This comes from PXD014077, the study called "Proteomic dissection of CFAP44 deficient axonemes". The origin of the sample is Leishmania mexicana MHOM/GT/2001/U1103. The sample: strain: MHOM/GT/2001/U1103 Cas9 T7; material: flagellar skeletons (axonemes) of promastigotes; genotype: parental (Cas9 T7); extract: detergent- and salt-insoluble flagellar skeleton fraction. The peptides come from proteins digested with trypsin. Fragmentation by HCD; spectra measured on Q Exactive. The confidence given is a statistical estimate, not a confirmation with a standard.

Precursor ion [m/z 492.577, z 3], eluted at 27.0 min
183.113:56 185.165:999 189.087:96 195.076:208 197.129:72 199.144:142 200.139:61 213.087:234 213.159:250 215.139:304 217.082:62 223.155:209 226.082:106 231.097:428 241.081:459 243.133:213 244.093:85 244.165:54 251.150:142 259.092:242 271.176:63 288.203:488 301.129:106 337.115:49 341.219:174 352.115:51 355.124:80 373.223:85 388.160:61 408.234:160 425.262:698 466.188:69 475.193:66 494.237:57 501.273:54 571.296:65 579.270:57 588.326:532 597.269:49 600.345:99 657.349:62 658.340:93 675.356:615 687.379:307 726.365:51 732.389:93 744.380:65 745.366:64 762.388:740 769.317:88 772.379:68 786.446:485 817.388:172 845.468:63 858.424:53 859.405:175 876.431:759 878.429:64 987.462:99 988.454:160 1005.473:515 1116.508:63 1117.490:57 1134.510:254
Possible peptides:
1. VLEEENSSYHIR (confidence 0.99)
Modified residues: none
Chemical formula: C63H98N18O23
Calculated mass: 1474.7052 Da
Explained intensity: 74%
Backbone bonds with an ion: 9 of 11
From protein: C2 domain-containing protein (LMXM_33_2540, E9B545)
Observed mass: 1474.709 Da
Residues the ladder does not order: V1-L2, I11-R12
Fragment annotation: 185.165 = a2, 213.159 = b2, 215.139 = LE-CO internal, 223.155 = HI-CO internal, 226.082 = EN-H2O internal, 231.097 = EE-CO internal, 241.081 = EE-H2O internal, 243.133 = LE internal, 244.093 = EN internal, 251.150 = HI internal, 259.092 = EE internal, 271.176 = y2-NH3, 288.203 = y2, 301.129 = YH internal, 388.160 = SYH internal, 408.234 = y3-NH3, 425.262 = y3, 475.193 = SSYH internal, 494.237 = y8-H2O²⁺, 571.296 = y4-NH3, 588.326 = y4, 657.349 = y5-H2O, 675.356 = y5, 744.380 = y6-H2O, 745.366 = y6-NH3, 762.388 = y6, 858.424 = y7-H2O, 859.405 = y7-NH3, 876.431 = y7, 987.462 = y8-H2O, 988.454 = y8-NH3, 1005.473 = y8, 1116.508 = y9-H2O, 1117.490 = y9-NH3, 1134.510 = y9